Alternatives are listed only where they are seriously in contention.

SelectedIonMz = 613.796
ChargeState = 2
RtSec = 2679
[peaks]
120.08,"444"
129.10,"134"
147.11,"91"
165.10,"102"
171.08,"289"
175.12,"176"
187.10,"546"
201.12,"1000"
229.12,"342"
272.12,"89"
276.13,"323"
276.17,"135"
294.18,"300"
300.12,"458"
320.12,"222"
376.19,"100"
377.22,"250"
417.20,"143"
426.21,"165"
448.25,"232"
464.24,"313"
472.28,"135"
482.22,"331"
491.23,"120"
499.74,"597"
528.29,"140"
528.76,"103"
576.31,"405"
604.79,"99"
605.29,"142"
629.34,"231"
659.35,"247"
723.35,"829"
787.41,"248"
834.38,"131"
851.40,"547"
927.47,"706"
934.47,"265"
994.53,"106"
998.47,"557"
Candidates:
1. DIFQM(+15.99)QATTR (confidence 99%)
Formula: C51H83N15O18S | Monoisotopic mass: 1225.5761 Da | Intensity explained: 64% | Cleavages seen: 8 of 9 | Species: Homo sapiens | Residues the ladder does not order: D1-I2
Marked peaks:
ion	m/z
F immonium	120.08
y1	175.12
a2	201.12
b2	229.12
internal FQ	276.13
y2	276.17
b3	376.19
y3	377.22
y7-H2O++	417.20
y7++	426.21
y4	448.25
y8-NH3++	491.23
y8++	499.74
y5	576.31
parent-H2O++	604.79
parent-NH3++	605.29
y6-CH4SO	659.35
y6	723.35
y7-CH4SO	787.41
y7-NH3	834.38
y7	851.40
y8-CH4SO	934.47
y8	998.47

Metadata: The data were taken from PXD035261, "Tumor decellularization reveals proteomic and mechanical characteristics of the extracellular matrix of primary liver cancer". The sample material stems from Homo sapiens. The digesting enzyme was trypsin. How were the spectra acquired? On Orbitrap Fusion Lumos, using HCD.